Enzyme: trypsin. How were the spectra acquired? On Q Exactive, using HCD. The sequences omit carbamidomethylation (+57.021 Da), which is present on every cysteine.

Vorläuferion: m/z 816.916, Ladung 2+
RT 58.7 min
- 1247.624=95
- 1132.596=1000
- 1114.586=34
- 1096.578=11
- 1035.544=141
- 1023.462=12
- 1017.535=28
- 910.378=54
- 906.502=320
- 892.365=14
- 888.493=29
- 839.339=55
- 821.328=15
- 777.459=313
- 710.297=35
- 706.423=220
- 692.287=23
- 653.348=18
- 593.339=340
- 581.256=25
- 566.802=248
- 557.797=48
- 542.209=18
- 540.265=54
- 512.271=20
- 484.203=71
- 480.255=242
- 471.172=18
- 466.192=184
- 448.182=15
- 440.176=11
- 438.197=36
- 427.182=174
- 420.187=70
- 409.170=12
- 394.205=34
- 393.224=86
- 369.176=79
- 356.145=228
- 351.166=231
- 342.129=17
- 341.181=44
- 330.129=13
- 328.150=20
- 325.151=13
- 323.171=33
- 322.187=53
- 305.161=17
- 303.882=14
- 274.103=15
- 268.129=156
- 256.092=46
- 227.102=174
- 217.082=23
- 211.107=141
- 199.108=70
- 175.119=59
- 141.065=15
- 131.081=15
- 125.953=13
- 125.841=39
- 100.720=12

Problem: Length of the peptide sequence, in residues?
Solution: 15 residues in total.

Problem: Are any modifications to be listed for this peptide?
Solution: No.

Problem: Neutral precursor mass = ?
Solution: Take the m/z, subtract 1.00728, multiply what remains by 2, and you get 1631.817 Da.

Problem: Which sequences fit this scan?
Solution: LNGTDPEEAILSAFR - 0.95

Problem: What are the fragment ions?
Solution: 175.12: y1, 199.11: internal-PE-CO, 211.11: b2-NH3, 217.08: internal-TD, 227.10: internal-PE, 256.09: internal-GTD-H2O, 268.13: b3-NH3, 274.10: internal-GTD, 305.16: y2-NH3, 322.19: y2, 330.13: internal-EEA, 342.13: internal-DPE, 356.15: internal-PEE, 369.18: b4-NH3, 393.22: y3, 427.18: internal-PEEA, 471.17: internal-DPEE, 480.26: y4, 484.20: b5-NH3, 540.27: internal-PEEAI, 557.80: y10-H2O^2, 566.80: y10^2, 581.26: b6-NH3, 593.34: y5, 653.35: internal-PEEAIL, 706.42: y6, 710.30: b7-NH3, 777.46: y7, 839.34: b8-NH3, 888.49: y8-H2O, 906.50: y8, 910.38: b9-NH3, 1017.54: y9-H2O, 1023.46: b10-NH3, 1035.54: y9, 1114.59: y10-H2O, 1132.60: y10, 1247.62: y11

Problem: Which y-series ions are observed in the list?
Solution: y1, y2, y3, y4, y5, y6, y7, y8, y9, y10 and y11.